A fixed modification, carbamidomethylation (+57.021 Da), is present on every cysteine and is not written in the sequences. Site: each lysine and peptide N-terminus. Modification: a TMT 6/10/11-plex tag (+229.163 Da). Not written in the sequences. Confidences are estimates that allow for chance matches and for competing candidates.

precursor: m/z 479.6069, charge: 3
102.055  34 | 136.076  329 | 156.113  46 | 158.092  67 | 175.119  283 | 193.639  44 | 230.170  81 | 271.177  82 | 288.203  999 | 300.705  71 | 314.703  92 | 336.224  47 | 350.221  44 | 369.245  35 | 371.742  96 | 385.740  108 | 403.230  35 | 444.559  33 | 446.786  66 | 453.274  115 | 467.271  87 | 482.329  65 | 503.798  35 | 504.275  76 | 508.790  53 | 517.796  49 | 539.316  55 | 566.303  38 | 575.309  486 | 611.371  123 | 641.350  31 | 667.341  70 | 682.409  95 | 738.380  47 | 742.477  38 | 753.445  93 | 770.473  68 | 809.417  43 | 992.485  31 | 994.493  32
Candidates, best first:
- RLEAAYTDLR [99%]
Chemical formula: C60[13C]4H106N17[15N]O19 | Calculated mass: 1435.7986 Da | Error: +0.2 ppm | Intensity explained: 84% | Backbone bonds with an ion: 8 of 9
Identified fragments:
102.055  34 = imm E | 136.076  329 = imm Y | 156.113  46 = n/a | 158.092  67 = y1-NH3 | 175.119  283 = y1 | 193.639  44 = b1²⁺ | 230.170  81 = whole tag | 271.177  82 = y2-NH3 | 288.203  999 = y2 | 300.705  71 = n/a | 314.703  92 = b3²⁺ | 336.224  47 = n/a | 350.221  44 = b4²⁺ | 369.245  35 = n/a | 371.742  96 = n/a | 385.740  108 = b5²⁺ | 403.230  35 = y3 | 444.559  33 = n/a | 446.786  66 = n/a | 453.274  115 = n/a | 467.271  87 = b6²⁺ | 482.329  65 = b2-NH3 | 503.798  35 = n/a | 504.275  76 = y4 | 508.790  53 = b7-H2O²⁺ | 517.796  49 = b7²⁺ | 539.316  55 = n/a | 566.303  38 = b8-H2O²⁺ | 575.309  486 = b8²⁺ | 611.371  123 = b3-NH3 | 641.350  31 = n/a | 667.341  70 = y5 | 682.409  95 = b4-NH3 | 738.380  47 = y6 | 742.477  38 = a5 | 753.445  93 = b5-NH3 | 770.473  68 = b5 | 809.417  43 = y7 | 992.485  31 = n/a | 994.493  32 = n/a

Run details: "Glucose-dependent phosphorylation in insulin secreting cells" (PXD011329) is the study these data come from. Sample organism: Rattus norvegicus. The sample: strain: INS-1E; material: cell lysate; medium: Krebs-Ringer bicarbonate HEPES buffer; multiplexed conditions: high glucose 16.7 mM and low glucose 2.5 mM at 5, 30 and 60 min. The proteins had been digested by trypsin. The mass spectrometer used for acquisition was LTQ Orbitrap Elite.